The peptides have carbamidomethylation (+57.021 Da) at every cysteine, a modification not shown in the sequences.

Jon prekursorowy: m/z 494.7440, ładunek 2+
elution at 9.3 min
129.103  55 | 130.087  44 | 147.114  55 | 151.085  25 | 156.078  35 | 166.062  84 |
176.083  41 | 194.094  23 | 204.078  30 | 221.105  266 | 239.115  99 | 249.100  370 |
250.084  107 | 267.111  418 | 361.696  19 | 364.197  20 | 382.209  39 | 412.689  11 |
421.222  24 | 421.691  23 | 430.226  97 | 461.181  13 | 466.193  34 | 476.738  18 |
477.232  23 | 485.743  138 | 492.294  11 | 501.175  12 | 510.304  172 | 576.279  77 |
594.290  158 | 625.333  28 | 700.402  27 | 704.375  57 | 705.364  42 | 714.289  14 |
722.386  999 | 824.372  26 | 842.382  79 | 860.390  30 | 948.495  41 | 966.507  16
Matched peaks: y1-H2O (129.103), y1-NH3 (130.087), y1 (147.114), a2 (239.115), b2-H2O (249.100), b2 (267.111), y6²⁺ (361.696), b7-H2O²⁺ (412.689), y7-H2O²⁺ (421.222), b7²⁺ (421.691), y7²⁺ (430.226), precursor-H2O²⁺ (485.743), b4 (501.175), internal PD[+21.9819]VNK (576.279), y5 (625.333), y6-H2O (704.375), y6-NH3 (705.364), b6 (714.289), y6 (722.386), b7-H2O (824.372), b7 (842.382)
Interpretation: EHPDVNKK with a sodium ion in place of a proton (+21.982 Da); the site is not settled (confidence 0.90)
Measured neutral mass: 987.473 Da

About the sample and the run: The protease used was trypsin. How were the spectra acquired? On Orbitrap Exploris 480, using HCD.